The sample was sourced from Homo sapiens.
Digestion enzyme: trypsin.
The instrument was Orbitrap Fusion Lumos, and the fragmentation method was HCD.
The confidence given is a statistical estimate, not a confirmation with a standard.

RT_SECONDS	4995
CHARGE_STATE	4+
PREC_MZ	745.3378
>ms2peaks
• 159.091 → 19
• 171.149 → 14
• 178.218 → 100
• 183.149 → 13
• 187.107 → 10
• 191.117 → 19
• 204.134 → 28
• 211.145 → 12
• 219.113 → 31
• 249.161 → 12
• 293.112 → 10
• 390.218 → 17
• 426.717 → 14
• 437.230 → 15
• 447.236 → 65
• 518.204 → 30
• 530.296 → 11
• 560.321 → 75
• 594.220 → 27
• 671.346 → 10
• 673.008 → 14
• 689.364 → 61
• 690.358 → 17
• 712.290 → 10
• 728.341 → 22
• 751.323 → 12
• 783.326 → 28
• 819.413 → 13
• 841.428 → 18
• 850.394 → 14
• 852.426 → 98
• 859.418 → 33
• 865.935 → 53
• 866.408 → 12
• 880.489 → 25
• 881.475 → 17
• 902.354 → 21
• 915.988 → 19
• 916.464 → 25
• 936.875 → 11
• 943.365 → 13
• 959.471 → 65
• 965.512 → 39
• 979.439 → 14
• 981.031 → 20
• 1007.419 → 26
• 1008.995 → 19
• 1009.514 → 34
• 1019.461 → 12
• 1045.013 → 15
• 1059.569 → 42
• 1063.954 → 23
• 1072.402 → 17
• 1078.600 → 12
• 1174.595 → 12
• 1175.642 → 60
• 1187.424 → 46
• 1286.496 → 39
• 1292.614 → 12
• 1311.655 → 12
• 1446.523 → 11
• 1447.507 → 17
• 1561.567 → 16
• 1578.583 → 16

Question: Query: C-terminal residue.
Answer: K, that is, lysine.

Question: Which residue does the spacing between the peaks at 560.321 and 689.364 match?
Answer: gap=129.043; residue=glutamate (E); residue mass=129.043

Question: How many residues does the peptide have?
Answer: Residue count: 23.

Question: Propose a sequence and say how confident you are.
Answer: WLHC[Carbamidomethyl]DAC[Carbamidomethyl]EDVC[Carbamidomethyl]DK[GG]PLLYEIGWGK
Confidence: 0.99

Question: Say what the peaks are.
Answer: 852.426 = y7; 560.321 = y5; 447.236 = y4; 689.364 = y6; 1175.642 = y10; 1187.424 = b9; 1286.496 = b10; 965.512 = y8; 518.204 = int C[Carbamidomethyl]DK[GG]; 204.134 = y2; 783.326 = b6; 594.220 = b9++; 1007.419 = b15++; 1063.954 = b16++; 902.354 = b13++; 159.091 = imm(W); 390.218 = y3; 1072.402 = b8; 1561.567 = b12; 437.230 = b3; 426.717 = y7++; 943.365 = b7; 183.149 = int PL-CO; 1078.600 = y9; 211.145 = int PL; 1446.523 = b11; 293.112 = int YE; 187.107 = y2-NH3; 712.290 = b5; 671.346 = y6-H2O